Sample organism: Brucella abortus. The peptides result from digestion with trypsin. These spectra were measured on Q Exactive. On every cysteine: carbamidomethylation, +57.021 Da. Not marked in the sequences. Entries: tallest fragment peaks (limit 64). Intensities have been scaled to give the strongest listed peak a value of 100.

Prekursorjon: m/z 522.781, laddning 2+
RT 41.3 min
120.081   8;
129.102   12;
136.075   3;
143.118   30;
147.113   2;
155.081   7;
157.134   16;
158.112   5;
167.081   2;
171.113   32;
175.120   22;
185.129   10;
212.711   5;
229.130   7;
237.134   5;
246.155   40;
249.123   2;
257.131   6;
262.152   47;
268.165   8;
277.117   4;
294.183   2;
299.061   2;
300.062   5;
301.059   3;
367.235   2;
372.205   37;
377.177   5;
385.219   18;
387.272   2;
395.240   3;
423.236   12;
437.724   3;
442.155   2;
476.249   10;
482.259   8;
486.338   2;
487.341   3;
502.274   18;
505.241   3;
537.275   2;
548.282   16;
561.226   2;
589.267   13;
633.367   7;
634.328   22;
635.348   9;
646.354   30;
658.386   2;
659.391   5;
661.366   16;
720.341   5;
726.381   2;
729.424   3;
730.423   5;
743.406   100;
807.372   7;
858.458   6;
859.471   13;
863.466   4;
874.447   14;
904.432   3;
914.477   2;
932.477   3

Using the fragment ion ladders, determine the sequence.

From precursor m/z 522.781 and charge 2+, the neutral mass comes to 1043.547 Da.

y ions read from the C-terminal end; the starting point is water plus a proton (19.018):
y1 175.120: +156.102 = R
y2 262.152: +87.032 = S
y3 377.177: +115.025 = D
y4 476.249: +99.072 = V
y6 646.354: +170.105 = perhaps A + V, or G + L/I (order unknown)
y7 743.406: +97.052 = P
y8 874.447: +131.041 = M
The last y ion falls 170.11 short of MH+, which corresponds to perhaps A + V, or G + L/I (order unknown)

Combined: <gap 170.11>MP<gap 170.105>VDSR. These steps give only the mass of each gap.

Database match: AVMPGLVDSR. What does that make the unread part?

170.11: AV, 170.106 by calculation
170.105: GL, 170.106 by calculation
Total: 1043.543 Da calculated, 1043.547 Da from the precursor.

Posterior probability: 0.99
Fragment matches: y1 175.120 | y2 262.152 | y3 377.177 | y4 476.249 | y6 646.354 | y7 743.406 | y7(2+) 372.205 | y8 874.447 | y8(2+) 437.724 | b2 171.113 | y7-NH3 726.381 | a2 143.118 | PG internal 155.081 | PGL internal 268.165 | PGLV internal 367.235 | PGLVD internal 482.259
Probably co-isolated: AIEAGDVVIR [z=2] - b2 185.129 | y3 387.272 | y4 486.338 | y6 658.386 | y7 729.424